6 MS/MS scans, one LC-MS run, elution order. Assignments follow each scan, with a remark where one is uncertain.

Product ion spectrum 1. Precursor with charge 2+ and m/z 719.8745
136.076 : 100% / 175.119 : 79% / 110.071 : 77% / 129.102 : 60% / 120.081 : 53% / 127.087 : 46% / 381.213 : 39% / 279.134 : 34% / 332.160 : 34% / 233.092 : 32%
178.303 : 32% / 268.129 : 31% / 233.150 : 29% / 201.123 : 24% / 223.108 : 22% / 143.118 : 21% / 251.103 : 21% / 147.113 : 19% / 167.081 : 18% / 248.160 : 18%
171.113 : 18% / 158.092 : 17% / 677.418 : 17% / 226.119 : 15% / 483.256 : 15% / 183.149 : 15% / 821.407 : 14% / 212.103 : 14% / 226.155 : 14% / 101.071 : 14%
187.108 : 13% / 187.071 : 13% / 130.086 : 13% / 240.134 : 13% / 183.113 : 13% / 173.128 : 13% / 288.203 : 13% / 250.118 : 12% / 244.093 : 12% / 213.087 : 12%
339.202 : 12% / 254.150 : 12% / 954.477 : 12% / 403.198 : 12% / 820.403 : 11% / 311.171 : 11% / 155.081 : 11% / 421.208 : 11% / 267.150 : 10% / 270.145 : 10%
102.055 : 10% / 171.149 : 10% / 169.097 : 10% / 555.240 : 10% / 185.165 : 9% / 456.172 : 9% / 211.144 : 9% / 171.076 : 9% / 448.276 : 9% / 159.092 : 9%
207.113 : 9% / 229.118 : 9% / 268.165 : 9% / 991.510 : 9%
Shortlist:
1. YSVVAVGGEETVTK	0.85
Peak labels: y(1)+ 147.113, y(2)+ 248.160, y(4)+ 448.276, y(8)+ 820.403, b(2)+ 251.103, y(1)-H2O+ 129.102, y(1)-NH3+ 130.086, b(2)-H2O+ 233.092, b(3)-H2O+ 332.160, a(2)+ 223.108, internal GGE 244.093, imm(E) 102.055, imm(Y) 136.076

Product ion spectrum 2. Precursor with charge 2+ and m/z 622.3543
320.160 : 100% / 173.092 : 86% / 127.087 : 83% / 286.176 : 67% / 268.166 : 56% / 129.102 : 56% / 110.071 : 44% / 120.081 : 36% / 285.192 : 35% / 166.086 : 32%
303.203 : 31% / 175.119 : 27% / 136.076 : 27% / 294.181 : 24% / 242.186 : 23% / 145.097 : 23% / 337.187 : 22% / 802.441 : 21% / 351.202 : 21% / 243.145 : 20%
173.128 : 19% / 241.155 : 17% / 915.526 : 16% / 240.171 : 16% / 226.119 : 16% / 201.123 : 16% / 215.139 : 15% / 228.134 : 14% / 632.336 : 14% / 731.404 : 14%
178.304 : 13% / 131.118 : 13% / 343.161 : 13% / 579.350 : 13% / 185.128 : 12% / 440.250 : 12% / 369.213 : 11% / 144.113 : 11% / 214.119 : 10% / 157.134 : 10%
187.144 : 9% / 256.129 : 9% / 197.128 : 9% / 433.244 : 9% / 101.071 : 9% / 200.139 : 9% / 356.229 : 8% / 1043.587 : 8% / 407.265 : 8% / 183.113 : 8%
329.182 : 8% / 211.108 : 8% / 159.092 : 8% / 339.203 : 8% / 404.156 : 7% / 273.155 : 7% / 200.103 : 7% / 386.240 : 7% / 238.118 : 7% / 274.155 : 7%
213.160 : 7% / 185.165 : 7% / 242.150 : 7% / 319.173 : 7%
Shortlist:
1. TVQLAVALESGR	0.90
Peak labels: y(1)+ 175.119, y(3)+ 319.173, y(6)+ 632.336, y(7)+ 731.404, y(8)+ 802.441, y(9)+ 915.526, y(10)+ 1043.587, b(2)+ 201.123, b(3)+ 329.182, b(2)-H2O+ 183.113, a(2)+ 173.128, imm(Q) 101.071

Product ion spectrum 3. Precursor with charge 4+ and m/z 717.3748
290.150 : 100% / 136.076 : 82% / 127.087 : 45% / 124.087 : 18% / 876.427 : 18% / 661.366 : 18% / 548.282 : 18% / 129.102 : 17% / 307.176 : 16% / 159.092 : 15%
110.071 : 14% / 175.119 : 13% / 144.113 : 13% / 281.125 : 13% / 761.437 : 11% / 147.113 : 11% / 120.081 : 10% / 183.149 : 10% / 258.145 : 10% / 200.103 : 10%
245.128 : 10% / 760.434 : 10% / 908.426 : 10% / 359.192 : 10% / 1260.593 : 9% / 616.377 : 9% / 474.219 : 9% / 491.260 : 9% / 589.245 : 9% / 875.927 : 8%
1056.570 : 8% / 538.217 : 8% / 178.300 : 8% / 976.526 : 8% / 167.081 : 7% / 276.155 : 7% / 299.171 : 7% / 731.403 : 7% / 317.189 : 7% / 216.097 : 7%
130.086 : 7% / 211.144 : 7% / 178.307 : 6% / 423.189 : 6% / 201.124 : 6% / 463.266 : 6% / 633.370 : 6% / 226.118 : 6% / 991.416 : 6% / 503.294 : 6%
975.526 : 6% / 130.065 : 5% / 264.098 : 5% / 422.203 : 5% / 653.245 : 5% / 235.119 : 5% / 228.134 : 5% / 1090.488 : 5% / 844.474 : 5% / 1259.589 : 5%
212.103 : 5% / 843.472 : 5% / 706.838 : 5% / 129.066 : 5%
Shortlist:
1. NSGPNNLVPQKPLHQDAPEVDITNIR	0.60
Peak labels: y(1)+ 175.119, y(4)+ 503.294, y(5)+ 616.377, y(6)+ 731.403, y(9)+ 1056.570, b(9)-NH3+ 876.427, imm(H) 110.071

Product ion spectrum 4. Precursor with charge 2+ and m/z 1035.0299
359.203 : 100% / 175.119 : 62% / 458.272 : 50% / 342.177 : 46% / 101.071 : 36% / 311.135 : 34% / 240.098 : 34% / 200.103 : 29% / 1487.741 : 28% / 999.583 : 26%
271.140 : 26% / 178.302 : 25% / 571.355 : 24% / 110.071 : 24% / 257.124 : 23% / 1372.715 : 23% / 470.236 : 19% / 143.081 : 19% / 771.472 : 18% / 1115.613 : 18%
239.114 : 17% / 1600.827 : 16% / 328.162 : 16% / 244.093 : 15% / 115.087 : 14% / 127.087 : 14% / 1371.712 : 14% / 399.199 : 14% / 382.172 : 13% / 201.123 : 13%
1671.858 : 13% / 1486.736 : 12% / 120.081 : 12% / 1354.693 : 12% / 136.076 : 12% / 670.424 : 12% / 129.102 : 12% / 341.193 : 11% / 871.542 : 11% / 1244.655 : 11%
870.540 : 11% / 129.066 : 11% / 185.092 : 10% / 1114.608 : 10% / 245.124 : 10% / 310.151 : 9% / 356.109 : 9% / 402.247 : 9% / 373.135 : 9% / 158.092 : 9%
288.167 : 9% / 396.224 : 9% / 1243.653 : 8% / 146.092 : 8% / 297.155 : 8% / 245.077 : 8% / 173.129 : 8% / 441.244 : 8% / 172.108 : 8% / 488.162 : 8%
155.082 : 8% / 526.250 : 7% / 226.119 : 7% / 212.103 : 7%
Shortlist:
1. AAQQAIDQEDEVTVIVPSR	0.99
Peak labels: y(1)+ 175.119, y(3)+ 359.203, y(4)+ 458.272, y(5)+ 571.355, y(6)+ 670.424, y(7)+ 771.472, y(8)+ 870.540, y(9)+ 999.583, y(10)+ 1114.608, y(11)+ 1243.653, y(12)+ 1371.712, y(13)+ 1486.736, b(2)+ 143.081, b(3)+ 271.140, b(4)+ 399.199, b(5)+ 470.236, y(1)-NH3+ 158.092, y(2)-NH3+ 245.124, y(3)-H2O+ 341.193, y(3)-NH3+ 342.177, y(4)-NH3+ 441.244, y(12)-NH3+ 1354.693, b(4)-NH3+ 382.172, a(2)+ 115.087, internal AQ-CO 172.108, internal VT-CO 173.129, internal PS 185.092, internal AQ 200.103, internal VT 201.123, internal DQ 244.093, internal ED 245.077, internal QQ 257.124, internal AQQ 328.162, internal DQE 373.135, internal DQED 488.162, imm(Q) 101.071, y(8)+ 13C 871.542, y(11)+ 13C 1244.655, y(12)+ 13C 1372.715

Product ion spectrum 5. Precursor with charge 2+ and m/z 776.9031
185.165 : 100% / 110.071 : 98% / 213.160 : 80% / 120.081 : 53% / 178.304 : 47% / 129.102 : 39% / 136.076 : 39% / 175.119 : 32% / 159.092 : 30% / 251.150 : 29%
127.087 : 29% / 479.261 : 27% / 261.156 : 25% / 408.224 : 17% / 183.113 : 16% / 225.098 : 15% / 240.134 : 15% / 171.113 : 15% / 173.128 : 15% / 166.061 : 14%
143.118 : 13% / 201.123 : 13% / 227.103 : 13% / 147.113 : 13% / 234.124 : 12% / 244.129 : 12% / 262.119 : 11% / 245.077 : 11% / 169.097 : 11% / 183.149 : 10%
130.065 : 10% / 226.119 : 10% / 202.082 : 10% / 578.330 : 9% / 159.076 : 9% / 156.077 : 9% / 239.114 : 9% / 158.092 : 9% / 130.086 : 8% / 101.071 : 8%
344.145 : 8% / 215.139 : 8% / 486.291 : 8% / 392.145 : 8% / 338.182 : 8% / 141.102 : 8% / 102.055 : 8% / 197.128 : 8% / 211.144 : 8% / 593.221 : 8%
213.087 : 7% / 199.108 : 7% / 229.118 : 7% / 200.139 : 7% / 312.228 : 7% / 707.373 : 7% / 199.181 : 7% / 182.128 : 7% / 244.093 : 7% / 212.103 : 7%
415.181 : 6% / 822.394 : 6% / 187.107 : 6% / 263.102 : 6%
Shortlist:
1. VLVASNFDEVAFNK	0.99
Peak labels: y(1)+ 147.113, y(2)+ 261.156, y(3)+ 408.224, y(4)+ 479.261, y(5)+ 578.330, y(6)+ 707.373, y(7)+ 822.394, b(2)+ 213.160, b(3)+ 312.228, y(1)-H2O+ 129.102, y(1)-NH3+ 130.086, y(2)-NH3+ 244.129, a(2)+ 185.165, internal DEV 344.145, internal FDE 392.145, internal DEVA 415.181, imm(E) 102.055, imm(F) 120.081

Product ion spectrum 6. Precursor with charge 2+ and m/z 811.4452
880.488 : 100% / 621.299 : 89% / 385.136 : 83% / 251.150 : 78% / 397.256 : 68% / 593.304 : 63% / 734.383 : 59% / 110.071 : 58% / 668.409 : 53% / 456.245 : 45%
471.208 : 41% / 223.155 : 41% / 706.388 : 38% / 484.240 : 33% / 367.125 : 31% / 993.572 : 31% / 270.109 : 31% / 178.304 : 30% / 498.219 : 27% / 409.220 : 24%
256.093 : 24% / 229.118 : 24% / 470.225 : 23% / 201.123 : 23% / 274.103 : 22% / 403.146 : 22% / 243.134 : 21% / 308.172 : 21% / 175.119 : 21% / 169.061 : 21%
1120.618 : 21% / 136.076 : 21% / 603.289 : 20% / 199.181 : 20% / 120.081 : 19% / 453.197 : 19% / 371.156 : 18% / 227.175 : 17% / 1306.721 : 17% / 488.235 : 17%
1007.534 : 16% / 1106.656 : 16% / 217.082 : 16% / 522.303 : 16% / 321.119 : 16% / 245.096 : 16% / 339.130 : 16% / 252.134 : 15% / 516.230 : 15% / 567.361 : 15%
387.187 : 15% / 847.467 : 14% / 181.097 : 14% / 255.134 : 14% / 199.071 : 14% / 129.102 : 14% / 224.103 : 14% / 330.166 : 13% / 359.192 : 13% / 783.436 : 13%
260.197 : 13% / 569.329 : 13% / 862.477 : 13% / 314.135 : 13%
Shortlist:
1. EGTDLLLPDTGLHLK	0.99
Peak labels: y(2)+ 260.197, y(3)+ 397.256, y(5)+ 567.361, y(6)+ 668.409, y(7)+ 783.436, y(8)+ 880.488, y(9)+ 993.572, y(10)+ 1106.656, b(4)+ 403.146, b(5)+ 516.230, y(1)-H2O+ 129.102, y(8)-H2O+ 862.477, b(2)-H2O+ 169.061, b(3)-H2O+ 270.109, b(4)-H2O+ 385.136, b(5)-H2O+ 498.219, a(5)+ 488.235, internal GTD-H2O 256.093, internal GTD 274.103, internal GLH 308.172, internal PDT 314.135, internal TDL 330.166, internal PDTG 371.156, internal GTDL 387.187, internal TGLH 409.220, internal PDTGL 484.240, internal PDTGLH 621.299, imm(H) 110.071

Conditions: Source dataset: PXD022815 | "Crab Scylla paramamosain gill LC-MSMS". Taxonomy: Scylla paramamosain. Protease: trypsin. Run on Orbitrap Fusion Lumos, fragmented with HCD.